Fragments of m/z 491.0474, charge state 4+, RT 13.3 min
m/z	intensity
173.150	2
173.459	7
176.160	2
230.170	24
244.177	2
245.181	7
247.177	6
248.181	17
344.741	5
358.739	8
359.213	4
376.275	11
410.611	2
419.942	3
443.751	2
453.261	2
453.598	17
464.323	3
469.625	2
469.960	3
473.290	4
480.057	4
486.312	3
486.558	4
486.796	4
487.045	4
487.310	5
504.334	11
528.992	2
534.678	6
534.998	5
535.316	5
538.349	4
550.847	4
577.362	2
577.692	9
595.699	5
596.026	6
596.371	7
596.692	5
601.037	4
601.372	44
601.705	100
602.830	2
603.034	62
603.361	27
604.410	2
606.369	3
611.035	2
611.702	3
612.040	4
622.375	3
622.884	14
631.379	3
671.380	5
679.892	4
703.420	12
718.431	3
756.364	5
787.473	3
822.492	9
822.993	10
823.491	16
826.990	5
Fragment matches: {"376.275": "y1 +K(+229.16)", "504.334": "y2 +Q", "718.431": "y4 +DV", "538.349": "y5++ +K(+229.16)", "631.379": "y7++ +GE", "443.751": "b6++", "622.375": "b7++ +K(+229.16)", "679.892": "b8++ +D", "453.598": "b8+++", "487.310": "y2-NH3", "596.371": "b3-NH3", "671.380": "b8-NH3++", "486.796": "precursor-NH3++++", "230.170": "intact tag", "487.045": "precursor-NH3++++ M+1"}
Proposed peptide: (+229.16)-RLNSGEK(+229.16)DVQK(+229.16) (prob. 90%)
PTMs: a TMT 6/10/11-plex tag on the N-terminus, a TMT 6/10/11-plex tag on K7 and a TMT 6/10/11-plex tag on K11
Calculated monoisotopic mass: 1960.1674 Da
Cleavages seen: 6 of 10
Measured neutral mass: 1960.160 Da
Stretches of unproven order: R1-S4, G5-E6

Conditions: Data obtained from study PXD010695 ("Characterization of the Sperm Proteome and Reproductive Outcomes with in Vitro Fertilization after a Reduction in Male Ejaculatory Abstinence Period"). Organism(s): Homo sapiens. Experimental condition: material: sperm from semen; clinical group: normal. The digest was prepared with trypsin. Mass spectrometer Orbitrap Fusion, fragmentation HCD.